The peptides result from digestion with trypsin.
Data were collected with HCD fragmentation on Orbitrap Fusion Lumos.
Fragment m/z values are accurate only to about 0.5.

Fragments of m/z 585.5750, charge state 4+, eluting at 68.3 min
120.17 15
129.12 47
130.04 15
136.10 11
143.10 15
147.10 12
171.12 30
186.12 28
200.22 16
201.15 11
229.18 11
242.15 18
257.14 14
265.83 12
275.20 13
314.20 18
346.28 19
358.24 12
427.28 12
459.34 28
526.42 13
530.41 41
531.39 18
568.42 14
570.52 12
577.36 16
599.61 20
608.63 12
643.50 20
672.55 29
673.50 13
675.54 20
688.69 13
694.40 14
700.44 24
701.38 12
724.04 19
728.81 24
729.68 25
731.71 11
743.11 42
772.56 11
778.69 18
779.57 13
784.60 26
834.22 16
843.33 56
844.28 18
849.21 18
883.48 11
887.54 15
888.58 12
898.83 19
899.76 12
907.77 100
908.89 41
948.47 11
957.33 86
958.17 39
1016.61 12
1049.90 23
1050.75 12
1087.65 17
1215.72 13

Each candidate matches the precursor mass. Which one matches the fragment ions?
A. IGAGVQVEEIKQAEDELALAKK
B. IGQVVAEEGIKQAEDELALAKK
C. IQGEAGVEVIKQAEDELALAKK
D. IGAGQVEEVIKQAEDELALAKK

D (IGAGQVEEVIKQAEDELALAKK). The matched b and y ions number 27 for A, 23 for B, 25 for C and 31 for D.

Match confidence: 99%
Fragment assignments: y1-H2O 129.12, a2 143.10, y1 147.10, b2 171.12, b3 242.15, y5²⁺ 265.83, y2 275.20, y3 346.28, b5 427.28, y4 459.34, b6 526.42, y5 530.41, y5 M+1 531.39, y11²⁺ 608.63, y6 643.50, y12²⁺ 672.55, y20³⁺ 724.04, y13²⁺ 728.81, y21³⁺ 743.11, y7 772.56, y14²⁺ 778.69, b15²⁺ 784.60, y15²⁺ 843.33, b16²⁺ 849.21, b9 883.48, y8 887.54, y16²⁺ 907.77, y17²⁺ 957.33, y9 1016.61, y19²⁺ 1049.90, y10 1087.65, y11 1215.72